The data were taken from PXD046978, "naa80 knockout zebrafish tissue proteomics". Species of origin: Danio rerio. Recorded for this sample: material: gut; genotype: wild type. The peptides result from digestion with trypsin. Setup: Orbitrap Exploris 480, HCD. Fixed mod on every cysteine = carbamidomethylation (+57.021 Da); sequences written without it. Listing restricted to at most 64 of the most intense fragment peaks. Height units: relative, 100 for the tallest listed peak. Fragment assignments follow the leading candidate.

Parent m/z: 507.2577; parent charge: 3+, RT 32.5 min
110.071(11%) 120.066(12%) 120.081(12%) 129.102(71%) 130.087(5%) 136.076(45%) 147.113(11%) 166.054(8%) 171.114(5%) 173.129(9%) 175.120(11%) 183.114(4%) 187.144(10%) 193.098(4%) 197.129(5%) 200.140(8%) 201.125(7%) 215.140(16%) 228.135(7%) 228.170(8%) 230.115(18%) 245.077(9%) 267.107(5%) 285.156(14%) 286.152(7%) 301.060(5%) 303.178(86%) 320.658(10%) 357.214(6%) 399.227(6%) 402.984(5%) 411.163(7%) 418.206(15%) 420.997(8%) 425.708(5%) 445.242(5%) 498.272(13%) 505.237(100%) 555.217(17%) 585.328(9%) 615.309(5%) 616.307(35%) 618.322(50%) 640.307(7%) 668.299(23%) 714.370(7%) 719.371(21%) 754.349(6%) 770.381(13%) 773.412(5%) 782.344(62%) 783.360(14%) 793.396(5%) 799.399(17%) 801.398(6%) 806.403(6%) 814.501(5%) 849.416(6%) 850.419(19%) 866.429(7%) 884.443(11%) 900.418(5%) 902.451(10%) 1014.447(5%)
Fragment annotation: y1 +R 175.120, y2 +Q 303.178, y3 +D 418.206, y4 +S 505.237, y5 +L 618.322, y6 +T 719.371, y7 +S 806.403, b2 +VK 228.170, b3 +E 357.214, b5 +ID 585.328, b6 +E 714.370, b7 +S 801.398, b8 +T 902.451, y2-NH3 286.152, b8-H2O 884.443, a7 773.412
Leading candidate: VKEIDESTLSDQR (almost certain)
Mods: none
Elemental formula: C62H106N18O26
Intensity explained: 37%
Bonds covered: 10 of 12
Order not shown by the fragments: V1-K2, I4-D5